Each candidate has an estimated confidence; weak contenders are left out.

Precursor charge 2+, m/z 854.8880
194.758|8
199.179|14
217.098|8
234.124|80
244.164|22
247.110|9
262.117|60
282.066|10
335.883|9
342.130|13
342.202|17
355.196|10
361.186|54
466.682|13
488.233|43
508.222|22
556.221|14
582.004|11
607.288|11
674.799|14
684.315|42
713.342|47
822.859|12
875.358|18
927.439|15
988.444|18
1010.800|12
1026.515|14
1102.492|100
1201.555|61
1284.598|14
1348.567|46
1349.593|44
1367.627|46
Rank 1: NFVM(ox)VNLEDEEEPK 99%
Modifications: oxidation on M4; Chemical formula: C73H113N17O28S; Mass error: -2.8 ppm; Backbone bonds with an ion: 7 of 13; Protein: Thioredoxin domain-containing protein 12 (TXNDC12, O95881); Position in protein: 88-101; Cleavage: one end was not made by the enzyme
Peaks accounted for: 1102.492 is y9, 234.124 is a2, 1201.555 is y10, 262.117 is b2, 361.186 is b3, 508.222 is b4, 244.164 is y2, 875.358 is y7, 988.444 is y8, 674.799 is y11^2, 1284.598 is y11-CH4SO, 607.288 is b5, 355.196 is y3-H2O, 247.110 is internal VM(ox)

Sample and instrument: The sample was obtained from Homo sapiens. Experimental condition: strain: HCT116; material: cells; treatment: doxorubicin and biotin; dose: doxorubicin 1 µM; biotin 50 µM; time: 24 h; medium: McCoy's 5A with dialyzed FBS; extract: streptavidin enrichment of biotinylated proteins. The sample was digested using trypsin. Acquisition was done on Q Exactive. Note that fragments of known charge are reported as if singly charged.